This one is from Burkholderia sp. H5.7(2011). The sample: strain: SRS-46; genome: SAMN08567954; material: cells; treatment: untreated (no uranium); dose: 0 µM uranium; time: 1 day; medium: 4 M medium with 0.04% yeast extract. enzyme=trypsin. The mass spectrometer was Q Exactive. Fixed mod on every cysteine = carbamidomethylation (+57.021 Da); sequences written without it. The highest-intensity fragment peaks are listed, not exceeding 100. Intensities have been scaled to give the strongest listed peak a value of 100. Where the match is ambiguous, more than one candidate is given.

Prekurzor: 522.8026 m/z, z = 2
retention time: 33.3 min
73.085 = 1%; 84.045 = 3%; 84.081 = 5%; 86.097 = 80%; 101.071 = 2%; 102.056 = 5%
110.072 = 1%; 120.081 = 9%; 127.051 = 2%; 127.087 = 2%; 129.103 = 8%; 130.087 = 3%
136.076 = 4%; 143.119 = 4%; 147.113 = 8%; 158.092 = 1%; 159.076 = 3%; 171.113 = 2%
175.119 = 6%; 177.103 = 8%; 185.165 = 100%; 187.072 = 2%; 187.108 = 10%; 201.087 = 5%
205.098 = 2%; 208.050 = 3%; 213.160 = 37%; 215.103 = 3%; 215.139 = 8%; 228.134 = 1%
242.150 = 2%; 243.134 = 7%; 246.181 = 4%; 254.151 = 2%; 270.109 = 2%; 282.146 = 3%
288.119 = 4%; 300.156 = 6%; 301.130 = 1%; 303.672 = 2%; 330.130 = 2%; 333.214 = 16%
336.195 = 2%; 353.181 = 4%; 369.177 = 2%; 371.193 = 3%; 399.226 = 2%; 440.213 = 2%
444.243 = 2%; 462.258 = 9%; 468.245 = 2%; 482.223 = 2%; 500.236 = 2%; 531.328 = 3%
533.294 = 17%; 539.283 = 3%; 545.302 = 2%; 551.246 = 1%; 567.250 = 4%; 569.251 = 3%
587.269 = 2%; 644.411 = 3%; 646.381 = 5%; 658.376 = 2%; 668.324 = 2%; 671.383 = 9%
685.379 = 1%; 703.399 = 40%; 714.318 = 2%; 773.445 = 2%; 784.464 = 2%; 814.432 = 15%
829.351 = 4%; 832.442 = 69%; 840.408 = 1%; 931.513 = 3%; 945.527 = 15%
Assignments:
y1: 147.113
y2: 246.181
y3: 333.214
y4: 462.258
y5: 533.294
y6: 646.381
y7: 703.399
y8: 832.442
y9: 945.527
b2: 213.160
b4: 399.226
y1-H2O: 129.103
y1-NH3: 130.087
y4-H2O: 444.243
y8-H2O: 814.432
a2: 185.165
internal-GL-CO: 143.119
internal-EG-CO: 159.076
internal-GL: 171.113
internal-EG: 187.072
internal-SV: 187.108
internal-AE: 201.087
internal-LE-CO: 215.139
internal-GLA: 242.150
internal-LE: 243.134
internal-AES-H2O: 270.109
internal-LEG-H2O: 282.146
internal-AES: 288.119
internal-LEG: 300.156
internal-EGLA: 371.193
immonium E-H2O: 84.045
immonium K-NH3: 84.081
immonium L/I: 86.097
immonium E: 102.056
Call: VLEGLAESVK (confidence 0.99)
Chemical formula: C46H81N11O16 | Calculated monoisotopic mass: 1043.5863 Da | Explained intensity: 81% | Bond coverage: 9 of 9 | Order not fixed by the main ion series: none